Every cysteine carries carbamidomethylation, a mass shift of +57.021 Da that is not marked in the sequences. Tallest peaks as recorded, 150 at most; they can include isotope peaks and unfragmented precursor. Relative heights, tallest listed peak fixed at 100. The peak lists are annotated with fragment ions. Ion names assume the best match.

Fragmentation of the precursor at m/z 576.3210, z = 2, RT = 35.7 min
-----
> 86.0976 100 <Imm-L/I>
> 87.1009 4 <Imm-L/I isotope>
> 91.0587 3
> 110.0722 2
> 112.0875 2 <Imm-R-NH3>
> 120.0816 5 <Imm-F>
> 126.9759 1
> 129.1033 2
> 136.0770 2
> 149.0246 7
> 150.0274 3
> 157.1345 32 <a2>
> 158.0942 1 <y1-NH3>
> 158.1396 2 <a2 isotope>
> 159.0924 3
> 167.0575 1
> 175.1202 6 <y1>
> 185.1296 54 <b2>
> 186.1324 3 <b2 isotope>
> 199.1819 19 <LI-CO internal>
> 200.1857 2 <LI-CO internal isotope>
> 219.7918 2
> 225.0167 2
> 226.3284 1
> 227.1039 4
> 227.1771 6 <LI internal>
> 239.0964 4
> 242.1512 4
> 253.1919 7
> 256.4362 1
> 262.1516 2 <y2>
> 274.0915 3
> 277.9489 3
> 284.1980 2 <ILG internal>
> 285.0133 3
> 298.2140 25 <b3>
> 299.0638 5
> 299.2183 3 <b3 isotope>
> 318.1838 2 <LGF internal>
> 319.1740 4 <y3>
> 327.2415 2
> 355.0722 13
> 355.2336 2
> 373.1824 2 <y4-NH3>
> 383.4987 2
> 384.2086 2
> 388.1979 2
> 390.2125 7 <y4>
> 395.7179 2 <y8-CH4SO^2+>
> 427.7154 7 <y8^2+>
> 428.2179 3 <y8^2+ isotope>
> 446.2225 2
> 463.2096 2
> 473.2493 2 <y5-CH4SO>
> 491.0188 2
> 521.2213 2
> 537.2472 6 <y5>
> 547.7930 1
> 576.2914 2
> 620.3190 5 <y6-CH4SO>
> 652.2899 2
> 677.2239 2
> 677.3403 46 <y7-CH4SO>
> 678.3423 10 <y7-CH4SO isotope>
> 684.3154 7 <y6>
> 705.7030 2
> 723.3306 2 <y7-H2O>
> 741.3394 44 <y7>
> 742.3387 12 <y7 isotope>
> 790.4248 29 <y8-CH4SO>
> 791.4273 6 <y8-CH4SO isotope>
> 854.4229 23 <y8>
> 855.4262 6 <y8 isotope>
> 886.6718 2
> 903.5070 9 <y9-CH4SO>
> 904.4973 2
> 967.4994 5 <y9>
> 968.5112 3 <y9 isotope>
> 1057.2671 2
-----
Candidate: ALILGFM[Oxidation]AGSR - high, 99%
Modifications: oxidation on M7
Molecular formula: C51H86N14O14S
Error: +9.2 ppm
Share of listed intensity explained: 83%
Cleavages seen: 9 of 10
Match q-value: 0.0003
Observed mass: 1150.627 Da
Residues the ladder does not order: A1-L2

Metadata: Digestion protease: trypsin. The instrument used was Q Exactive.